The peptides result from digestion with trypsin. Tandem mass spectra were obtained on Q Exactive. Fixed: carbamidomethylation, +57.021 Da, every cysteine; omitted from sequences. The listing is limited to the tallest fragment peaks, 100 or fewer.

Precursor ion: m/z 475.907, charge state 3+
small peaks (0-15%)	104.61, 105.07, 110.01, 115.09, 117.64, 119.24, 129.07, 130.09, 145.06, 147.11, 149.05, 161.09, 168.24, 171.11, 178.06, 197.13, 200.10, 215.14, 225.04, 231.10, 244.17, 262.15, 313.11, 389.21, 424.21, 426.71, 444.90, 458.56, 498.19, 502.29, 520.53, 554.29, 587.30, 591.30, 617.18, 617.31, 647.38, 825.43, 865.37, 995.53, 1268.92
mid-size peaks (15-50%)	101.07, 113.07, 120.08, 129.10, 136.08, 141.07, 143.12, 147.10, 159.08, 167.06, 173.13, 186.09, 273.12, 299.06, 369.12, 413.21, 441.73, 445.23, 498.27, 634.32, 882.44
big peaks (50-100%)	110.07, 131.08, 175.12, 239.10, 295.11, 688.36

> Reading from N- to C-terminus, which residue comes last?
Arginine, R.

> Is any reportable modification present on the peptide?
No modifications to list.

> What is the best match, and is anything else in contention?
GTSGQLGHGEIVDR
Conf.: 99%

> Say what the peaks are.
175.12: y1, 389.21: y3, 502.29: y4, 688.36: y6, 825.43: y7, 413.21: y7²⁺, 882.44: y8, 441.73: y8²⁺, 995.53: y9, 498.27: y9²⁺, 634.32: y12²⁺, 159.08: b2, 273.12: y2-NH3, 141.07: b2-H2O, 131.08: a2, 143.12: int. LG-CO, 145.06: int. SG, 171.11: int. LG, 186.09: int. GQ, 101.07: imm(Q), 110.07: imm(H)